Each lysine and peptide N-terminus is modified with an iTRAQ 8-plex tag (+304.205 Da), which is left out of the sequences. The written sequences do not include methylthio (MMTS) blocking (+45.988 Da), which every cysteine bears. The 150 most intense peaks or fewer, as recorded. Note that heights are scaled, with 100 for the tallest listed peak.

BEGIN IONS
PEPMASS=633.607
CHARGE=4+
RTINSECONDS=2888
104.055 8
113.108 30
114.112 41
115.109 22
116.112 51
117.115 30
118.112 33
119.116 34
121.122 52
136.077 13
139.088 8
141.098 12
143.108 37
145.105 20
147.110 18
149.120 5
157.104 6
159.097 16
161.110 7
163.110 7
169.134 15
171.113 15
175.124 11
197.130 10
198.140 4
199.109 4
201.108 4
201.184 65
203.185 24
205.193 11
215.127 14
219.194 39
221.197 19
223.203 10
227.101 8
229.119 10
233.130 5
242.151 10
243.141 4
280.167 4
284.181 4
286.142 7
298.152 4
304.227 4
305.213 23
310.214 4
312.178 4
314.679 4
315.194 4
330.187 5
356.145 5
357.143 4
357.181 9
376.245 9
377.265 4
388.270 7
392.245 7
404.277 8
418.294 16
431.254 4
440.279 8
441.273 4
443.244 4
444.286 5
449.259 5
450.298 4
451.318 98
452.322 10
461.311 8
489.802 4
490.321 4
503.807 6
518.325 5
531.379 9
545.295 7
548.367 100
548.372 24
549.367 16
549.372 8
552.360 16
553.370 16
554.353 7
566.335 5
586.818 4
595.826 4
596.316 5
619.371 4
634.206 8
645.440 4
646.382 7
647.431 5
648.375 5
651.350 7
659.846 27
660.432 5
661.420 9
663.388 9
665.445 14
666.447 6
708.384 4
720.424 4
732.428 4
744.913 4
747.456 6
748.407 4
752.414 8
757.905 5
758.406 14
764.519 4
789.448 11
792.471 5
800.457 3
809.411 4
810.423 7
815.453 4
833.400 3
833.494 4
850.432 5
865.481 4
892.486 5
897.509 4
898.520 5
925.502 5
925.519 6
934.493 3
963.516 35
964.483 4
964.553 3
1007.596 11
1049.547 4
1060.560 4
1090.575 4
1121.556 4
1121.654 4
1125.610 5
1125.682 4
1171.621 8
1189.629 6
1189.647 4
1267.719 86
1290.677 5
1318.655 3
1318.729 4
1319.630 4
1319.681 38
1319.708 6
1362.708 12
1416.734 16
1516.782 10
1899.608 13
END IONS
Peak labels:
- y1 +K, 451.318
- y2 +P, 548.372
- y3 +D, 663.388
- y5 +GL, 833.494
- b1 +R, 461.311
- b5, 925.519
- b7 +YT, 1189.629
- b8 +E, 1318.655
- b8++, 659.846
- b10++ +PV, 757.905
- y3-NH3, 646.382
- y14-NH3++, 925.502
- b3-NH3, 648.375
- b7-H2O, 1171.621
- a8, 1290.677
- imm. Y, 136.077
- cleaved tag, 305.213
- reporter, 113.108
- reporter, 114.112
- reporter, 115.109
- reporter, 116.112
- reporter, 117.115
- reporter, 118.112
- reporter, 119.116
- reporter, 121.122
- y1 13C, 452.322
- y2 13C, 549.372
Likeliest peptide: RFGPYYTEPVIAGLDPK, very high, 99%
Modifications: only the fixed ones; Chemical formula: C105[13C]14H183N27[15N]2O31; Calculated mass: 2530.4045 Da; Explained intensity: 32%; Source protein: Proteasome subunit beta type-3 (PSMB3, P49720); Position in protein: 99-115; Residues whose order the peaks leave open: F2-Y5, Y6-T7, P9-V10, I11-A12, G13-L14

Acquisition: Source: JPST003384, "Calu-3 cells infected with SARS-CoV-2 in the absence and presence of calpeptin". Taxonomy: Homo sapiens. Experimental condition: strain: Calu-3; material: cells. Protease used: trypsin. These spectra were measured on TripleTOF 5600.